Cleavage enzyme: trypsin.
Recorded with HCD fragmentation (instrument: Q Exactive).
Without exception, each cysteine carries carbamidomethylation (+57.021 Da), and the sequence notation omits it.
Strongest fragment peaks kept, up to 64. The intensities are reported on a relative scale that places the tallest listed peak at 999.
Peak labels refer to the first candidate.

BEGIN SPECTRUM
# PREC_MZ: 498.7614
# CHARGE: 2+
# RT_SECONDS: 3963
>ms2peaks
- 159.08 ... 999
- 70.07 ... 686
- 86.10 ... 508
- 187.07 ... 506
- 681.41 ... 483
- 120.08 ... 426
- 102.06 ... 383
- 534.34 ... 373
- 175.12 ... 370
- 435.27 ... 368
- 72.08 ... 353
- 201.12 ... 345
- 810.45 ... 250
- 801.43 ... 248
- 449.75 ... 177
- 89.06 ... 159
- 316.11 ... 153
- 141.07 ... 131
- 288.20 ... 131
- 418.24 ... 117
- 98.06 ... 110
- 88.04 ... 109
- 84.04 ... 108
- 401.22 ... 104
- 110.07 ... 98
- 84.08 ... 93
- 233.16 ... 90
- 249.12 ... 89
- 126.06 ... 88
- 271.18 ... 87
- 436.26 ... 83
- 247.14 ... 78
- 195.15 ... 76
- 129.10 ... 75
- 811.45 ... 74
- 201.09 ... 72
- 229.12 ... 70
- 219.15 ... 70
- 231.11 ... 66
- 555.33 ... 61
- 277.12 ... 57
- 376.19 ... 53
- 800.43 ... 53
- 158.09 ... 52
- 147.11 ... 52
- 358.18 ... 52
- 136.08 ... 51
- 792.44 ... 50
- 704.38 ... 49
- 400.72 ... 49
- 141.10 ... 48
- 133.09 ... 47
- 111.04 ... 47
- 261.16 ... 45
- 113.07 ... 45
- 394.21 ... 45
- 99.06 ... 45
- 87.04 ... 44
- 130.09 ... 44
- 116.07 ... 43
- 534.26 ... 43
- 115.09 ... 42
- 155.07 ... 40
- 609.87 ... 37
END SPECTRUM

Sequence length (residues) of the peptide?
A total of 8 residues.

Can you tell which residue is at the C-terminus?
R (arginine).

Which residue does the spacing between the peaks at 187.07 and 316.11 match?
The two peaks differ by 129.04; this matches glutamate (E), residue mass 129.04.

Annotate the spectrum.
m/z 72.08: immonium V
m/z 84.04: immonium E-H2O
m/z 86.10: immonium L/I
m/z 88.04: a1
m/z 102.06: immonium E
m/z 120.08: immonium F
m/z 158.09: y1-NH3
m/z 159.08: a2
m/z 175.12: y1
m/z 187.07: b2
m/z 201.09: int AE
m/z 219.15: int FV-CO
m/z 233.16: int FI-CO
m/z 247.14: int FV
m/z 249.12: int EF-CO
m/z 261.16: int FI
m/z 271.18: y2-NH3
m/z 277.12: int EF
m/z 288.20: y2
m/z 316.11: b3
m/z 358.18: int EFV-H2O
m/z 376.19: int EFV
m/z 394.21: int FVF
m/z 418.24: y3-NH3
m/z 435.27: y3
m/z 534.34: y4
m/z 681.41: y5
m/z 792.44: y6-H2O
m/z 810.45: y6

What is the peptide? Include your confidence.
DAEFVFIR (99%)

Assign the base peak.
m/z 159.08 is assigned as a2, that is, the first 2 residues (DA), charge 1+, minus CO.

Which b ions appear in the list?
b2 and b3.

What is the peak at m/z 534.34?
For m/z 534.34, the assignment is y4: the last 4 residues (VFIR), charge 1+.

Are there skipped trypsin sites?
Zero missed sites.